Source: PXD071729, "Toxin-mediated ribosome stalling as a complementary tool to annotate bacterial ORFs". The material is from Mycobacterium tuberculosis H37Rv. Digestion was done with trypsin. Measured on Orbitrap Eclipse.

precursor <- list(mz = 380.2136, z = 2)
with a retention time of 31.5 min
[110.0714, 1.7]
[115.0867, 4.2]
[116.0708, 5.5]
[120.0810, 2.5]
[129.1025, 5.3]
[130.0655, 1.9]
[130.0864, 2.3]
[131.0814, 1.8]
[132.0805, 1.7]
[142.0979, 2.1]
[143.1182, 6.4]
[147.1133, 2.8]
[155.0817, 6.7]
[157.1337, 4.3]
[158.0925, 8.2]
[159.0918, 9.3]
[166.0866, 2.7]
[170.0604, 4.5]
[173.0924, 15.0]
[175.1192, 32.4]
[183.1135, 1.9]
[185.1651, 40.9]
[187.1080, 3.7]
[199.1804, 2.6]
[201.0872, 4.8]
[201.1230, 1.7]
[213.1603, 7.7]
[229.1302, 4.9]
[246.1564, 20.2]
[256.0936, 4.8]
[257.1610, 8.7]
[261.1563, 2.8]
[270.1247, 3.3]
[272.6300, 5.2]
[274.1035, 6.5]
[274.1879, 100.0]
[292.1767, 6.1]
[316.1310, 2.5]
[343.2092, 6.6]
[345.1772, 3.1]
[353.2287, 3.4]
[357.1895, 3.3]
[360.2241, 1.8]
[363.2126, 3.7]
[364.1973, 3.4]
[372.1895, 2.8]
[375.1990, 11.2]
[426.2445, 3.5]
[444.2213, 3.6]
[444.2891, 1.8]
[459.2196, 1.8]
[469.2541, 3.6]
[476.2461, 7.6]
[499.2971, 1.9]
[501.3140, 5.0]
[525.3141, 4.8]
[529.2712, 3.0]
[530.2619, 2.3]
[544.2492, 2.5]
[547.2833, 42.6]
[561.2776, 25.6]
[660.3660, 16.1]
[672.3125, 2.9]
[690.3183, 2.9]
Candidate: GIVM[Oxidation]PAR (confidence 0.90)
Mass error: +2.3 ppm
Bonds covered: 3 of 6
Protein: Neutral ceramidase (Rv0669c, O06769)
Residues: 380-386
Taxon: Mycobacterium tuberculosis
Residues the ladder does not order: G1-M4
Fragment assignments: 175.1192 y1; 246.1564 y2; 343.2092 y3; 158.0925 y1-NH3; 229.1302 y2-NH3; 426.2445 y4-CH4SO; 525.3141 y5-CH4SO; 143.1182 a2